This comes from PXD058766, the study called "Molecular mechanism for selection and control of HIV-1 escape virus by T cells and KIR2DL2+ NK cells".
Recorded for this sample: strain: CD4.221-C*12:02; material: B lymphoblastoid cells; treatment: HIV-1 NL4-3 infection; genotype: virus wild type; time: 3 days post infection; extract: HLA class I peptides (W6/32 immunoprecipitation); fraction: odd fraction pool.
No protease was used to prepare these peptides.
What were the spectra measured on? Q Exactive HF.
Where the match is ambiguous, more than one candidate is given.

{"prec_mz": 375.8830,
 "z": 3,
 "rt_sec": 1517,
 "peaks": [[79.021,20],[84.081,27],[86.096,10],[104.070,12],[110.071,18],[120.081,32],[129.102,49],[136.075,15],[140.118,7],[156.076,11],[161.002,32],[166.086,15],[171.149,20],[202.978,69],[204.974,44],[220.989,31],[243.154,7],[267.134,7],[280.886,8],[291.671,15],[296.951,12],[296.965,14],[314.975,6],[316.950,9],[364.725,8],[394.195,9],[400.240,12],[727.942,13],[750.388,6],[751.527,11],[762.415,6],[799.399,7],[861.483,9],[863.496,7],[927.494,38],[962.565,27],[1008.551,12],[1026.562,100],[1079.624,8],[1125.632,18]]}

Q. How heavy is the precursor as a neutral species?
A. That works out to 1124.627 Da: (m/z − 1.00728) × 3.

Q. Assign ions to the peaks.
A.
y1 +F	166.086
y2 +T	267.134
y6	799.399
y7 +K	927.494
y8 +V	1026.562
y7-64	863.496
y8-64	962.565
y8-18	1008.551
a2	171.149
precursor	1125.632
imm. K-17	84.081
imm. F	120.081

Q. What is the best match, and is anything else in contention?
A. VVKKM[Oxidation]KETF, 99%

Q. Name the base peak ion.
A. The annotation at m/z 1026.562 is y8, which stands for the last 8 residues (VKKMKETF), charge 1+.

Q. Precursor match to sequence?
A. Calculated m/z: 375.8827; error: +0.7 ppm.